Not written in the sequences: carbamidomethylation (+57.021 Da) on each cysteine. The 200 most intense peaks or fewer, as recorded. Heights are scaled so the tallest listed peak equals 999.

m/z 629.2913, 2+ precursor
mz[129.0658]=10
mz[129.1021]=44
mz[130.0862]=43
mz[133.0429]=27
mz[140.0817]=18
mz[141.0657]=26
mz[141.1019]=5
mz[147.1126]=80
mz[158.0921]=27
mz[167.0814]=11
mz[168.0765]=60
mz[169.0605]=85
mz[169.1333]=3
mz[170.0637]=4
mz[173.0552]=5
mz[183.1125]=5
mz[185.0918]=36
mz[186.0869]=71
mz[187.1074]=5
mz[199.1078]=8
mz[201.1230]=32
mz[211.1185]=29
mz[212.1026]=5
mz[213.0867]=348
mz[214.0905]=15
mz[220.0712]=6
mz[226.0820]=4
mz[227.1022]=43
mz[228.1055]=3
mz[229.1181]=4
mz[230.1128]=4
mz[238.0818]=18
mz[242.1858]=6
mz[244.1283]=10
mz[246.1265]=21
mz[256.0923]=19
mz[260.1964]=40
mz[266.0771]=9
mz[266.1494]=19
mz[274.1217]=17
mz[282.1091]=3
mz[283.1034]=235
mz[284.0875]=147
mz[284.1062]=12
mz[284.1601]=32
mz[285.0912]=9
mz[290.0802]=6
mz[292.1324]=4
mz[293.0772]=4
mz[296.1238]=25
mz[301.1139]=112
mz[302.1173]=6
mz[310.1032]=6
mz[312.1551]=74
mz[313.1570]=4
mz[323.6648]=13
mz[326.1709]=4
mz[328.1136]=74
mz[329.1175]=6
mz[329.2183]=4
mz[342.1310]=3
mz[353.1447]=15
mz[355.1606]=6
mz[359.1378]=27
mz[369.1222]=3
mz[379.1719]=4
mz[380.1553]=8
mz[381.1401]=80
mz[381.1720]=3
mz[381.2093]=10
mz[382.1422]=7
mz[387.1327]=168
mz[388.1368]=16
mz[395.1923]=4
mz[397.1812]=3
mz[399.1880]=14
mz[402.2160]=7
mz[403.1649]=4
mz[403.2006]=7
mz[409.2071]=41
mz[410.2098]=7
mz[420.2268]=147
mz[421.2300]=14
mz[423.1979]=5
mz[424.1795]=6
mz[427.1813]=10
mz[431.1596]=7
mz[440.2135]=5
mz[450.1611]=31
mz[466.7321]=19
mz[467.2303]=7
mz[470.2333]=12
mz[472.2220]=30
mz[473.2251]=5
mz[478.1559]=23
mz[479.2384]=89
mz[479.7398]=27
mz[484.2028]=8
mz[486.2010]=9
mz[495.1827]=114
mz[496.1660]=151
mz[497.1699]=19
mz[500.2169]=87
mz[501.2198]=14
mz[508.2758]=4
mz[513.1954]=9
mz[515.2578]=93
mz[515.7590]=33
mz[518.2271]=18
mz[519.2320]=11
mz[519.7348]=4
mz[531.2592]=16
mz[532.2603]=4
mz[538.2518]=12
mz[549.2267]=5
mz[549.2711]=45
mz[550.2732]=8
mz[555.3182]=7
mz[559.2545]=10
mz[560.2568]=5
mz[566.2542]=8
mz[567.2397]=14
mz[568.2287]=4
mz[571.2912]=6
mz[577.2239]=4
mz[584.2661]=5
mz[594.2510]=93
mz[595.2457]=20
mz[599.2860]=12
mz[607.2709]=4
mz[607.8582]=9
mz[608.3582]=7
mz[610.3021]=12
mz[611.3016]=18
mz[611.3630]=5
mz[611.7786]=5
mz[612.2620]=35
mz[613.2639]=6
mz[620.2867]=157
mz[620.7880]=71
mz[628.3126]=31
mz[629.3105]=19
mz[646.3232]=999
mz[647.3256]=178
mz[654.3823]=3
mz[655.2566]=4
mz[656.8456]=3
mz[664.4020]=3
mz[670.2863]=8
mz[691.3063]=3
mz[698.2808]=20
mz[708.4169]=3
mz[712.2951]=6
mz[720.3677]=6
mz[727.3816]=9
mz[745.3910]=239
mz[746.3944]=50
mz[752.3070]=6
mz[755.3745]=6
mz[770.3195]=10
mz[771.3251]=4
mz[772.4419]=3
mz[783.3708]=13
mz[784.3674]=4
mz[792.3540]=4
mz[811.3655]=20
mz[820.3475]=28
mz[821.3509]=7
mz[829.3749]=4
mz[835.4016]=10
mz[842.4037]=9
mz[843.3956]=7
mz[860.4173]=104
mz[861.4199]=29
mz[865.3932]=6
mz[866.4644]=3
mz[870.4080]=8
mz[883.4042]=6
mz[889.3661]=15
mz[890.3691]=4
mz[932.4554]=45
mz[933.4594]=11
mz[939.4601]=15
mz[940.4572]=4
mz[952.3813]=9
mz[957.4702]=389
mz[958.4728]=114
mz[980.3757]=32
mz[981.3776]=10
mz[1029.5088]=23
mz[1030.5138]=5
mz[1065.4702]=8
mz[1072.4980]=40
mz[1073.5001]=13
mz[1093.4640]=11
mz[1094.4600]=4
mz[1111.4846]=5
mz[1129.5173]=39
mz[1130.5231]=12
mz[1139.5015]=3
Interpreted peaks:
147.1126  y1+
260.1964  y2+
420.2268  y3+
549.2711  y4+
646.3232  y5+
323.6648  y5++
745.3910  y6+
860.4173  y7+
957.4702  y8+
479.2384  y8++
1072.4980  y9+
1129.5173  y10+
186.0869  b2+
301.1139  b3+
513.1954  b5+
612.2620  b6+
129.1021  y1-H2O+
130.0862  y1-NH3+
242.1858  y2-H2O+
402.2160  y3-H2O+
403.2006  y3-NH3+
531.2592  y4-H2O+
727.3816  y6-H2O+
842.4037  y7-H2O+
843.3956  y7-NH3+
939.4601  y8-H2O+
470.2333  y8-H2O++
168.0765  b2-H2O+
169.0605  b2-NH3+
283.1034  b3-H2O+
284.0875  b3-NH3+
380.1553  b4-H2O+
381.1401  b4-NH3+
495.1827  b5-H2O+
496.1660  b5-NH3+
594.2510  b6-H2O+
691.3063  b7-H2O+
820.3475  b8-H2O+
980.3757  b9-H2O+
1093.4640  b10-H2O+
158.0921  a2+
584.2661  a6+
620.2867  precursor-H2O++
173.0552  internal GD
185.0918  internal DP-CO
199.1078  internal PE-CO
213.0867  internal DP
227.1022  internal PE
246.1265  internal CL-CO
274.1217  internal CL
290.0802  internal EC
312.1551  internal PDV
326.1709  internal VPE
328.1136  internal DPD
369.1222  internal PEC-H2O
387.1327  internal PEC
403.1649  internal ECL
409.2071  internal PDVP
427.1813  internal DPDV
486.2010  internal VPEC
500.2169  internal PECL
538.2518  internal PDVPE
698.2808  internal PDVPEC
133.0429  Imm-C(cam)
170.0637  b2-NH3+ 13C
214.0905  internal DP 13C
228.1055  internal PE 13C
284.1062  b3-H2O+ 13C
285.0912  b3-NH3+ 13C
302.1173  b3+ 13C
313.1570  internal PDV 13C
329.1175  internal DPD 13C
382.1422  b4-NH3+ 13C
388.1368  internal PEC 13C
410.2098  internal PDVP 13C
421.2300  y3+ 13C
479.7398  y8++ 13C
497.1699  b5-NH3+ 13C
501.2198  internal PECL 13C
532.2603  y4-H2O+ 13C
550.2732  y4+ 13C
613.2639  b6+ 13C
620.7880  precursor-H2O++ 13C
647.3256  y5+ 13C
746.3944  y6+ 13C
821.3509  b8-H2O+ 13C
861.4199  y7+ 13C
940.4572  y8-H2O+ 13C
958.4728  y8+ 13C
981.3776  b9-H2O+ 13C
1073.5001  y9+ 13C
1094.4600  b10-H2O+ 13C
1130.5231  y10+ 13C
Proposed sequence: QGDPDVPECLK
Confidence in the match: very strong, 99%
Modifications: only the fixed ones
Chemical formula: C52H84N14O20S
Precursor error: -2.1 ppm
Backbone bonds with an ion: 10 of 10
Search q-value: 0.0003
Cleavage: one end was not made by the enzyme

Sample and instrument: The peptides result from digestion with trypsin. Acquisition: HCD on Orbitrap Exploris 480.